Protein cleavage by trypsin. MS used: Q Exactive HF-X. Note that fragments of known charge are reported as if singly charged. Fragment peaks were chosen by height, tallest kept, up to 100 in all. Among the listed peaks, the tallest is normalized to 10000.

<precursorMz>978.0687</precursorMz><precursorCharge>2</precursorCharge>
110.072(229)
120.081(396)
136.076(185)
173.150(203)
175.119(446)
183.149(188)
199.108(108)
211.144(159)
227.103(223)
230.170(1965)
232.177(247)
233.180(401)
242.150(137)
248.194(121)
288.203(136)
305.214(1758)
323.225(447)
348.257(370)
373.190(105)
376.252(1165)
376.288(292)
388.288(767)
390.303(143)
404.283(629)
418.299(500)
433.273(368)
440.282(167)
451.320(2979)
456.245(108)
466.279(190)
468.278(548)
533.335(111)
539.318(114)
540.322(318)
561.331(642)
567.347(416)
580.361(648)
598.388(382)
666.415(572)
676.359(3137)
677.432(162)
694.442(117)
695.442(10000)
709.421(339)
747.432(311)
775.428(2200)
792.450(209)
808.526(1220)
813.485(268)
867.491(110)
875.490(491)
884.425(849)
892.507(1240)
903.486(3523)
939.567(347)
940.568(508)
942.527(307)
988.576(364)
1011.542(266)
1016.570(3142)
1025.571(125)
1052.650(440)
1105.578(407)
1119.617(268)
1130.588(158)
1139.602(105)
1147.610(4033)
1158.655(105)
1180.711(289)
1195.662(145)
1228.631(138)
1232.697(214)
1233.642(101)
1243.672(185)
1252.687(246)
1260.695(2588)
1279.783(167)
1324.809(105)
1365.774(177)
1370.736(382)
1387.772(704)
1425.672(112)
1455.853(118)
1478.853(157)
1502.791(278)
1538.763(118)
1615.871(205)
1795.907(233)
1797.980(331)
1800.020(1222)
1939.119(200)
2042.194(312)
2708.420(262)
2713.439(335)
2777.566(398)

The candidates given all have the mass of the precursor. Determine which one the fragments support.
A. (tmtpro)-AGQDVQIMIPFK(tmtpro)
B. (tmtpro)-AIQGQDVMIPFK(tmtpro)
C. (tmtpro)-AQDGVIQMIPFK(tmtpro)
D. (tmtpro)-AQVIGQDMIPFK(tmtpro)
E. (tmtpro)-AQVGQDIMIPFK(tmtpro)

(A)
The b and y ions that match come to 17 for A, 9 for B, 13 for C, 9 for D and 11 for E.

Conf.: very high
Annotated peaks: 120.081 [F immonium]; 183.149 [IP-CO internal]; 211.144 [IP internal]; 242.150 [QI internal]; 305.214 [cleaved tag]; 348.257 [a1]; 373.190 [QIM internal]; 376.252 [b1]; 433.273 [b2]; 451.320 [y1]; 456.245 [DVQI internal]; 533.335 [a3]; 561.331 [b3]; 598.388 [y2]; 676.359 [b4]; 677.432 [y3-H2O]; 695.442 [y3]; 747.432 [a5]; 775.428 [b5]; 808.526 [y4]; 875.490 [a6]; 903.486 [b6]; 939.567 [y5]; 988.576 [a7]; 1016.570 [b7]; 1052.650 [y6]; 1119.617 [a8]; 1130.588 [b8-NH3]; 1147.610 [b8]; 1180.711 [y7]; 1232.697 [a9]; 1243.672 [b9-NH3]; 1260.695 [b9]; 1279.783 [y8]